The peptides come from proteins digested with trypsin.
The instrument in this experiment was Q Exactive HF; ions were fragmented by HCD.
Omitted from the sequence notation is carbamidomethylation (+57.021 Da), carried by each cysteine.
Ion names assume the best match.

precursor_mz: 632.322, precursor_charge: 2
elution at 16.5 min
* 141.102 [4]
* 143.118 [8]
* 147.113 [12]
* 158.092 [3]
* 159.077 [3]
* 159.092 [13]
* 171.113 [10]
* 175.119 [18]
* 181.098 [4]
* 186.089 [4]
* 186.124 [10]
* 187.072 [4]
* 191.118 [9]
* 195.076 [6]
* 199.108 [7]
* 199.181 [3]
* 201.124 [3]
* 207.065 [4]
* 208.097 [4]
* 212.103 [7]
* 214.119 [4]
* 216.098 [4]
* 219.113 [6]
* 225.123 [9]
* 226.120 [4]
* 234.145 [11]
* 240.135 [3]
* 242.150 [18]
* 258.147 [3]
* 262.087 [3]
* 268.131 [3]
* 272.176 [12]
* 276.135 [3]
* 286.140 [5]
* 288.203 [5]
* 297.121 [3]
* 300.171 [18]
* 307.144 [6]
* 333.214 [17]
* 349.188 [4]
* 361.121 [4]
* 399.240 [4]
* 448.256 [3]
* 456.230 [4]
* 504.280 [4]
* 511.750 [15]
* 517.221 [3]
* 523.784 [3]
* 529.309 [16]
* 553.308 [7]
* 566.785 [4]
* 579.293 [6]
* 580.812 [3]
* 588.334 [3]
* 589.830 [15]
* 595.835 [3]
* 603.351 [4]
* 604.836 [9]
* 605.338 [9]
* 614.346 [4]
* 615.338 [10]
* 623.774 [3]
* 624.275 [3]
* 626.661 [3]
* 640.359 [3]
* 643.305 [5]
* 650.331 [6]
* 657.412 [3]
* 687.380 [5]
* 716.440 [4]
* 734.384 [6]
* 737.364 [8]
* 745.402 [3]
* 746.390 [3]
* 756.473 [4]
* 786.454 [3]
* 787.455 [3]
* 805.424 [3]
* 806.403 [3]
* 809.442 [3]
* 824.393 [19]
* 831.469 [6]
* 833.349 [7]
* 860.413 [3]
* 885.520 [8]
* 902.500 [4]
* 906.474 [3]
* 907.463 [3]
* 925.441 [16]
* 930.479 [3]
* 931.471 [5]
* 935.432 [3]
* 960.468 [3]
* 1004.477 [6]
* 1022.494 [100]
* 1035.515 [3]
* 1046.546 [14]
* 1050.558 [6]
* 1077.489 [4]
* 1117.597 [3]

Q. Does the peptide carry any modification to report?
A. Modifications to report: none.

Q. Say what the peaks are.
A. y1 (175.119), y4 (448.256), y5 (579.293), y6 (650.331), y7 (737.364), y8 (824.393), y9 (925.441), y10 (1022.494), y10 2+ (511.750), b2 (242.150), y1-NH3 (158.092), y10-H2O (1004.477), b2-NH3 (225.123), internal PTS-H2O (268.131), internal PTS (286.140)

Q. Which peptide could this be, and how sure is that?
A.
1. IQPTSSAMVSSR [99%]

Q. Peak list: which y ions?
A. y1, y4, y5, y6, y7, y8, y9 and y10.